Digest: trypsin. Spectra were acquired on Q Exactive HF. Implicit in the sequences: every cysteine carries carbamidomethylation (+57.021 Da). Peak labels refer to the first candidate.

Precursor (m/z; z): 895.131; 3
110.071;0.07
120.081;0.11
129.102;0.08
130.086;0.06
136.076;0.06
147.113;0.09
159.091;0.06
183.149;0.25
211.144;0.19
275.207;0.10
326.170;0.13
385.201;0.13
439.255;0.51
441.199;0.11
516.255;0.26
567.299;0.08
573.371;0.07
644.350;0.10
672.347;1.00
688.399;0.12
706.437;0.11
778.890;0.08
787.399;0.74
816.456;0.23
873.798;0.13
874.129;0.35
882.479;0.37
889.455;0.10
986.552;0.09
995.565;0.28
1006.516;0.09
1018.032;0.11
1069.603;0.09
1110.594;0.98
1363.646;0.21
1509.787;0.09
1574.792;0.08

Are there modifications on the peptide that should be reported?
Yes, record oxidation on M15.

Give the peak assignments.
147.113,y1
275.207,y2
573.371,y5
688.399,y6
816.456,y7
986.552,y9
567.299,y10++
1363.646,y12
787.399,y14++
1006.516,y18++
516.255,b4
672.347,b6
385.201,b7++
882.479,b8
995.565,b9
1110.594,b10
129.102,y1-H2O
130.086,y1-NH3
1069.603,y10-CH4SO
1509.787,y14-CH4SO
778.890,y14-NH3++
644.350,a6
873.798,p-CH4SO+++
889.455,p-NH3+++
183.149,internal PL-CO
211.144,internal PL
326.170,internal LDP
439.255,internal PLLD
441.199,internal DPID
120.081,imm F
874.129,p-CH4SO+++ isotope

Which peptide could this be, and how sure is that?
RFPDGVPLLDPIDDM(ox)GIQDQGLKK - 99%

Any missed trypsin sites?
The chain stayed uncut after R1 and K23, which makes 2.

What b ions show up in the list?
b4, b6, b7, b8, b9 and b10.